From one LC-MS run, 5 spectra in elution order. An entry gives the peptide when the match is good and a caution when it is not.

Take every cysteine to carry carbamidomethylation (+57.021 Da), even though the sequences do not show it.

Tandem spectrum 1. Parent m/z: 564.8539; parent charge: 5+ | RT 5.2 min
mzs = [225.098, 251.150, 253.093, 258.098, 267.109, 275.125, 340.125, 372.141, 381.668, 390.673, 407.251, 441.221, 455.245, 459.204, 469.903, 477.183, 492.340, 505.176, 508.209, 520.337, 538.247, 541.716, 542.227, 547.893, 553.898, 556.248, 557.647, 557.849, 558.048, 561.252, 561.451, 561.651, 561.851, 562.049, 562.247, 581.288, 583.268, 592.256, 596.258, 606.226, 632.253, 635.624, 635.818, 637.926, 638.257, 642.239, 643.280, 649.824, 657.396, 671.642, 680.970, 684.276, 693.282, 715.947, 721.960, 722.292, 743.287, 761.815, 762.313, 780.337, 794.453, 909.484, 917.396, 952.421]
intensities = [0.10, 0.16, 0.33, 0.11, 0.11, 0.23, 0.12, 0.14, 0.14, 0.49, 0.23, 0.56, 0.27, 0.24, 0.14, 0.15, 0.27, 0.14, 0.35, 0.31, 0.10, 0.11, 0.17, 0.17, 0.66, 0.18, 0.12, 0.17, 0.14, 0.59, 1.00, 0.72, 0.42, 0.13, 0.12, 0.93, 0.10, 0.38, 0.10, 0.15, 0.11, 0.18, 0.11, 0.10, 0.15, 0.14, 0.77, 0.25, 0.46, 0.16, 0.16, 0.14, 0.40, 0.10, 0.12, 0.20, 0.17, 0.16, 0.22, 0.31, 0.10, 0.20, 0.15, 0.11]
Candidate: RIHIHHDHDHHSDHEHHSDHER 0.99
Assigned peaks: 561.45 -> p-NH3^5, 581.29 -> b9++, 643.28 -> y5, 561.65 -> p-NH3^5 M+1, 553.90 -> y13+++, 561.25 -> p-H2O^5, 441.22 -> y3, 390.67 -> y6++, 657.40 -> b5, 561.85 -> p-NH3^5 M+2, 693.28 -> y11++, 592.26 -> y9++, 508.21 -> y12+++, 253.09 -> internal HD, 780.34 -> y6, 520.34 -> b4, 455.25 -> b7++, 492.34 -> a4, 649.82 -> b10++, 459.20 -> y7++, 275.13 -> internal HH, 407.25 -> b3, 762.31 -> y12++ M+1, 909.48 -> b7, 722.29 -> y17+++ M+1, 556.25 -> y4, 761.82 -> y12++, 251.15 -> internal IH, 680.97 -> b16+++, 638.26 -> y15+++ M+1, 917.40 -> y7, 477.18 -> internal DHHS, 684.28 -> y11-H2O++, 505.18 -> internal HDHD, 381.67 -> y6-H2O++, 562.05 -> p-NH3^5 M+3, 721.96 -> y17+++, 340.13 -> internal HSD, 952.42 -> b15++, 267.11 -> internal HE, 225.10 -> internal HS, 637.93 -> y15+++, 794.45 -> b6

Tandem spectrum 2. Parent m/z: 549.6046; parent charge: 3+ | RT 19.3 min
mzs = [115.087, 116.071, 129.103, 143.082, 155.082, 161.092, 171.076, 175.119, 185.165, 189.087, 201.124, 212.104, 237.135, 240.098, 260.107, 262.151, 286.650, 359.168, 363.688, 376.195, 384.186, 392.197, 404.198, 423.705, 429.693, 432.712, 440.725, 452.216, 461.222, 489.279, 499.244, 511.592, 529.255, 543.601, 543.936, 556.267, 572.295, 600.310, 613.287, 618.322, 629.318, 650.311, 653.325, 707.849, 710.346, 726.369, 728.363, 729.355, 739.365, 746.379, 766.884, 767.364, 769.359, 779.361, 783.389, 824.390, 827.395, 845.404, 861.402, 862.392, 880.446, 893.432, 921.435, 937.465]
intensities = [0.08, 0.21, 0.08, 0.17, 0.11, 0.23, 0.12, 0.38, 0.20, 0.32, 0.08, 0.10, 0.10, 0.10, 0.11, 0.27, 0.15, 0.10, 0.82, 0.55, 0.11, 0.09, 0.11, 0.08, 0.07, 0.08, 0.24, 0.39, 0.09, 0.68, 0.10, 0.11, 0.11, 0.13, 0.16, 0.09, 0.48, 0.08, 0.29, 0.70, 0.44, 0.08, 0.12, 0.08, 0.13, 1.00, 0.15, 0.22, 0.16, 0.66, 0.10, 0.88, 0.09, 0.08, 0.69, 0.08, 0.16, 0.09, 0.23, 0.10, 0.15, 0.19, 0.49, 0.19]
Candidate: GGPMRGGPGPGPGPYHR 0.99
Assigned peaks: 726.37 -> y6, 767.36 -> b9, 363.69 -> y6++, 783.39 -> y7, 921.44 -> b11, 572.30 -> y4, 629.32 -> y5, 452.22 -> b11-H2O++, 175.12 -> y1, 613.29 -> b7, 440.73 -> y8++, 937.47 -> y9, 739.37 -> a9, 543.94 -> p-NH3+++, 880.45 -> y8, 286.65 -> y4++, 710.35 -> b8, 543.60 -> p-H2O+++, 529.26 -> b13-H2O++, 155.08 -> internal GP, 511.59 -> y15+++, 384.19 -> b9++, 212.10 -> b3, 499.24 -> b5, 766.88 -> y15++, 461.22 -> b11++, 556.27 -> b6, 392.20 -> y7++, 423.71 -> b10-H2O++, 432.71 -> b10++

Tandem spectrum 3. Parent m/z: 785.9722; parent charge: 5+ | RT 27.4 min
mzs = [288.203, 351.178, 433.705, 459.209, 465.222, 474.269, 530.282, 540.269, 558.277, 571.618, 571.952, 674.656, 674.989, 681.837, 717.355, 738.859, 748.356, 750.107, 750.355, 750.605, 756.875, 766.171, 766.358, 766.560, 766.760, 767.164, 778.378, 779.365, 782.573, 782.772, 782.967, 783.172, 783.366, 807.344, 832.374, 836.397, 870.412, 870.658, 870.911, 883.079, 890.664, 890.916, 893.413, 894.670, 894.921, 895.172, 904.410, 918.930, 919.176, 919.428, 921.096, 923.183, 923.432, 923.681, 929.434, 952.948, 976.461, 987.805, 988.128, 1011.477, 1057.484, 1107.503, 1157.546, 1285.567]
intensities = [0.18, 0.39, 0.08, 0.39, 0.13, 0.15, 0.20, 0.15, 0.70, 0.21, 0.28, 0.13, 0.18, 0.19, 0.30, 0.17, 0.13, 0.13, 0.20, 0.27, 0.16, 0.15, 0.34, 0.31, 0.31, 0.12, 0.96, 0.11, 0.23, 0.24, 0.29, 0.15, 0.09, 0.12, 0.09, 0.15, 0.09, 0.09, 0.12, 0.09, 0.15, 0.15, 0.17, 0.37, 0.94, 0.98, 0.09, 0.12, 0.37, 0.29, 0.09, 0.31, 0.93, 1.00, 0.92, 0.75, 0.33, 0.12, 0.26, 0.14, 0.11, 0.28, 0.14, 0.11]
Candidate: VHNPGHSHVHLPERN(deam)GHDPGRGHQDLDPDNEGELR 0.85
Assigned peaks: 929.43 -> y8, 952.95 -> y17++, 351.18 -> b3, 717.36 -> y6, 782.97 -> p-NH3^5 M+2, 1107.50 -> y20++, 571.95 -> b15+++ M+1, 782.77 -> p-NH3^5 M+1, 782.57 -> p-NH3^5, 571.62 -> b15+++, 288.20 -> y2, 674.99 -> b18+++ M+1, 783.17 -> p-NH3^5 M+3, 474.27 -> y4, 1011.48 -> b18++, 1157.55 -> y10, 465.22 -> y8++, 674.66 -> b18+++, 832.37 -> y7, 433.71 -> b8++

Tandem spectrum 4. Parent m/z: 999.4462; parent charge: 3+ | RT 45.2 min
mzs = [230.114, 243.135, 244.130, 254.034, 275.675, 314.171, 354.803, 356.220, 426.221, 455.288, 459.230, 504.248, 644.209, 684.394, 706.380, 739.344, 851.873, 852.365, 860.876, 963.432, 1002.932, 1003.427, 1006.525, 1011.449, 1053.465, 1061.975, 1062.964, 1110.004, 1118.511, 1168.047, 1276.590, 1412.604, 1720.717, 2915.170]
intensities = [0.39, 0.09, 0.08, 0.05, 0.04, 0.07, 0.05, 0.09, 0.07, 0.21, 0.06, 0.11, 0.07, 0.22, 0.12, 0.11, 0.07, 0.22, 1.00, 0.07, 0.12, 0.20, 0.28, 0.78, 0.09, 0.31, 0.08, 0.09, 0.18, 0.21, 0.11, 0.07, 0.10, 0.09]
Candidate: SNENSEVITPGFPPNHDQGEQYEHNR with an M+1 precursor 0.50 or SN(deam)ENSEVITPGFPPNHDQGEQYEHNR 0.20 or SNEN(deam)SEVITPGFPPNHDQGEQYEHNR 0.20
Assigned peaks, taking the likeliest candidate: 860.88 -> y14++, 1011.45 -> y17++, 1061.98 -> y18++, 852.37 -> y14-NH3++, 1168.05 -> y20++, 1003.43 -> y17-NH3++ M+1, 1118.51 -> y19++, 1002.93 -> y17-NH3++, 1110.00 -> y19-NH3++, 851.87 -> y14-H2O++, 1412.60 -> y11, 644.21 -> b6-NH3, 426.22 -> y3

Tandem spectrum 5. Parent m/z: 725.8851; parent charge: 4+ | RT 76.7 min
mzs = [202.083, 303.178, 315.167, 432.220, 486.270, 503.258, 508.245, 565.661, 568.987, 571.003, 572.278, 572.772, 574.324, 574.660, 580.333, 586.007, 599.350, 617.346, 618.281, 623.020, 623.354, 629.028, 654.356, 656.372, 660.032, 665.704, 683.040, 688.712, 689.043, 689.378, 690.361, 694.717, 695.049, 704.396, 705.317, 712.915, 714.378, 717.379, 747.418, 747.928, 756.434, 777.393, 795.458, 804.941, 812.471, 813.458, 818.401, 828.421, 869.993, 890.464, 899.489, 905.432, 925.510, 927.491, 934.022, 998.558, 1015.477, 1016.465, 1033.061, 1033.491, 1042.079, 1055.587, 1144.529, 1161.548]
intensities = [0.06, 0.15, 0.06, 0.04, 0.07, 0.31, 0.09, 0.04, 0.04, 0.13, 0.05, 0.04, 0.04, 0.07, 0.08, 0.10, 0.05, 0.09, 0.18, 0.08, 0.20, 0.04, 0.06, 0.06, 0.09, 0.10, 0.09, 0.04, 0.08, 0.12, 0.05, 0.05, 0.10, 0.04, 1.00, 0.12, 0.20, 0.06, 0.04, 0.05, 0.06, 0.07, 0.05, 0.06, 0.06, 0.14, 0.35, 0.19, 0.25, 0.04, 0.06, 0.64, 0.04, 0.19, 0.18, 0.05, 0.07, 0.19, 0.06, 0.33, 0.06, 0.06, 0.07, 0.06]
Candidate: LRSEIDNVKKQISNLQQSISDAEQR with an M+1 precursor 0.90
Assigned peaks: 705.32 -> y6, 905.43 -> y8, 818.40 -> y7, 1033.49 -> y9, 503.26 -> y4, 869.99 -> b15++, 714.38 -> b6, 623.35 -> b16+++ M+1, 828.42 -> b7, 1016.47 -> y9-NH3, 927.49 -> b8, 618.28 -> y5, 934.02 -> b16++, 303.18 -> y2, 813.46 -> b14++, 712.92 -> b12++, 665.70 -> b17+++, 695.05 -> b18+++ M+1, 508.25 -> y9-H2O++, 623.02 -> b16+++, 580.33 -> b15+++, 1015.48 -> y9-H2O, 486.27 -> b4, 1144.53 -> y10-NH3, 656.37 -> b11++, 804.94 -> b14-NH3++, 756.43 -> b13++, 1161.55 -> y10, 315.17 -> internal ISN, 1055.59 -> b9, 1033.06 -> b18-NH3++, 202.08 -> internal SN, 899.49 -> a8, 694.72 -> b18+++, 599.35 -> b5, 572.28 -> y10-H2O++, 704.40 -> b12-NH3++, 432.22 -> y3, 747.42 -> b13-H2O++, 925.51 -> b16-NH3++

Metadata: Material from Homo sapiens was analysed. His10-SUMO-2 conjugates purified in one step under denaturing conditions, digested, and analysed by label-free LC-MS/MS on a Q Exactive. Digested with trypsin. Tandem mass spectra were obtained by HCD.